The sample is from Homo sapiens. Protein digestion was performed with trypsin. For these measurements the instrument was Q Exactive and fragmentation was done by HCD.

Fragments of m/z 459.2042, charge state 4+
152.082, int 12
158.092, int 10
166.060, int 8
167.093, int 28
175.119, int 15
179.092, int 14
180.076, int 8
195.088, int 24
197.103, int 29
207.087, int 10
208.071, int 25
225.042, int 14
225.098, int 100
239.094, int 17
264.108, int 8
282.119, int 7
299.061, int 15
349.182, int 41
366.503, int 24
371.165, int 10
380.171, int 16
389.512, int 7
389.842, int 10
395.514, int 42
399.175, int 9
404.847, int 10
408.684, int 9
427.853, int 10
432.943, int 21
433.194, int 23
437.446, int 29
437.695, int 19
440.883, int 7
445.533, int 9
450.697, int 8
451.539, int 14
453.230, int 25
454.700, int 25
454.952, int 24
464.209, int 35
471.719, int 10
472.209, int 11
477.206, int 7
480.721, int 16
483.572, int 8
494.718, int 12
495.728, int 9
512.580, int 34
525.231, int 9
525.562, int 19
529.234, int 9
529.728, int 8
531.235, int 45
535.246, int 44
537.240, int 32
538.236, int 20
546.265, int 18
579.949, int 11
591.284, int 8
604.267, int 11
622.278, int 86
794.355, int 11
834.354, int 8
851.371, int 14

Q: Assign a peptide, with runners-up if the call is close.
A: SHQEDRAGHGHSADSSR
Assignment confidence: 0.99

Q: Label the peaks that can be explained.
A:
ion	m/z
y(1)-17	158.092
GH-28 internal	167.093
y(1)	175.119
GH internal	195.088
a(2)	197.103
b(2)-18	207.087
b(2)	225.098
GHS-18 internal	264.108
GHS internal	282.119
y(3)	349.182
y(7)-18^2	371.165
y(7)^2	380.171
b(11)^3	404.847
y(8)^2	408.684
y(16)^4	437.446
y(16)^4 iso1	437.695
y(13)^3	451.539
p-18^4	454.700
p-17^4	454.952
y(4)	464.209
b(10)-18^2	529.234
y(5)	535.246
y(15)^3	537.240
b(10)^2	538.236
y(6)-18	604.267
y(6)	622.278